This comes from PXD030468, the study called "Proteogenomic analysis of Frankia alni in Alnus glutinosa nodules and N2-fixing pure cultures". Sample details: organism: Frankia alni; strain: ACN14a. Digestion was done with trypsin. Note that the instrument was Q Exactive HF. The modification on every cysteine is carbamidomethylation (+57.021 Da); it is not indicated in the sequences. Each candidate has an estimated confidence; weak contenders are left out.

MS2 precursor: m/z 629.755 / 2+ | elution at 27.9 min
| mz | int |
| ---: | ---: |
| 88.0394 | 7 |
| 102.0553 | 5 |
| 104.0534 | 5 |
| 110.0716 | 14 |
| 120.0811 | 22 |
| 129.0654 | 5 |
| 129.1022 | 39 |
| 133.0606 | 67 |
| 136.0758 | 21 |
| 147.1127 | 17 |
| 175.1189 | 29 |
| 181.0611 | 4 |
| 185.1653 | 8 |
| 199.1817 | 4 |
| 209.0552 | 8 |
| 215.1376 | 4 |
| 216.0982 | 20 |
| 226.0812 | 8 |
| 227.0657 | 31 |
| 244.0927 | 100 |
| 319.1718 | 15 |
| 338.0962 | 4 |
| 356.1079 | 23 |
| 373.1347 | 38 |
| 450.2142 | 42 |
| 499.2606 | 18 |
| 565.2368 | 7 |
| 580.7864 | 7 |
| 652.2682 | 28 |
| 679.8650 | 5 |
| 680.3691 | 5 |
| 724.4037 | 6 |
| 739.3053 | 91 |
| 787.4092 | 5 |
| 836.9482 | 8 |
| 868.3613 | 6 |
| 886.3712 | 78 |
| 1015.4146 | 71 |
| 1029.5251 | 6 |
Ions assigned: 88.0394 a1, 102.0553 imm. E, 104.0534 imm. M, 120.0811 imm. F, 175.1189 y1, 216.0982 a2, 226.0812 b2-H2O, 227.0657 b2-NH3, 244.0927 b2, 319.1718 y3, 356.1079 b3-NH3, 373.1347 b3, 450.2142 y4, 565.2368 y5, 652.2682 y6, 739.3053 y7, 868.3613 y8-H2O, 886.3712 y8, 1015.4146 y9
Peptide call: DQEFSSDMGSR
Assignment confidence: 0.99
Other contenders: none
Modifications: none
Monoisotopic mass: 1257.4932 Da
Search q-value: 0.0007
Precursor neutral mass: 1257.495 Da
Order not fixed by the main ion series: D1-Q2, G9-S10